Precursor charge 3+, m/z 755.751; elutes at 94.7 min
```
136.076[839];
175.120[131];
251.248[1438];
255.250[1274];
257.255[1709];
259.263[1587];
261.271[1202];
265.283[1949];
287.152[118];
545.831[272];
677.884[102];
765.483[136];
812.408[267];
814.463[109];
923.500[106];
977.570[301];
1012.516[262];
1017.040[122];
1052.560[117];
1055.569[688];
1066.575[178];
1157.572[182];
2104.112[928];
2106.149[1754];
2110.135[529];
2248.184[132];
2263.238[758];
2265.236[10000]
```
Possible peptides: {"(+304.21)-DGTYAVTYIPDK(+304.21)TGR": 0.90}
Modifications: a TMTpro tag on the N-terminus and a TMTpro tag on K12
Chemical formula: C89[13C]14H163N21[15N]4O31
Calculated monoisotopic mass: 2264.2298 Da
Measured neutral mass: 2264.231 Da
Order taken from the database: G2-A5, P10-D11, K12-G14
Annotation:
  136.076 imm Y
  175.120 y1
  545.831 y7^2+
  677.884 y9^2+
  765.483 y4
  812.408 b5
  923.500 y14^2+
  977.570 y6
  1012.516 b7
  1157.572 b8-H2O
  2265.236 p

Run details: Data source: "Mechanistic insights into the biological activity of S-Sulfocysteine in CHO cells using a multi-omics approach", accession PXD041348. The sample is from Cricetulus griseus. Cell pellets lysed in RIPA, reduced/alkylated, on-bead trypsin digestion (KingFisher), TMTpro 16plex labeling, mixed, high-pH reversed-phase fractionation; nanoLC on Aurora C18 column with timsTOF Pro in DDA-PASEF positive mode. Sample conditions: run type: fraction series; strain: CHO-K1 GS; material: cells; extract: tryptic peptides, high pH reversed-phase fraction; fraction: fraction 3. Proteins were digested with trypsin. The data come from timsTOF Pro.